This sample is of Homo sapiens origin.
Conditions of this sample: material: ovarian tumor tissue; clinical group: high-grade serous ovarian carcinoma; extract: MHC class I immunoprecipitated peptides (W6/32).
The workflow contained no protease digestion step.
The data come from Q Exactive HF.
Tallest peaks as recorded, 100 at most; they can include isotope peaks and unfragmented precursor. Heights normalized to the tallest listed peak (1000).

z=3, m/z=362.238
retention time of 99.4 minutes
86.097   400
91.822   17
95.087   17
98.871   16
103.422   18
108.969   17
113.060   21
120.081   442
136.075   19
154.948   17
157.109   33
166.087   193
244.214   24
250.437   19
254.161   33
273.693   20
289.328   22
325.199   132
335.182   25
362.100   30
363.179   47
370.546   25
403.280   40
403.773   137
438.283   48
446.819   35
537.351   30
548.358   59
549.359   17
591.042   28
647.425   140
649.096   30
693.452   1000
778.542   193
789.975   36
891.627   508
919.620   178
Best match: RPALVRLLF, probability 99%
Modified residues: none
Formula: C52H89N15O10
Theoretical neutral mass: 1083.6917 Da
Backbone bonds with an ion: 7 of 8
Protein's organism: Homo sapiens
Neutral mass: 1083.692 Da
Peak assignments:
86.097	imm(L/I)
120.081	imm(F)
166.087	y1+
254.161	b2+
325.199	b3+
403.773	b7++
438.283	b4+
537.351	b5+
548.358	y4+
549.359	y4+ 13C
647.425	y5+
693.452	b6+
891.627	a8+
919.620	b8+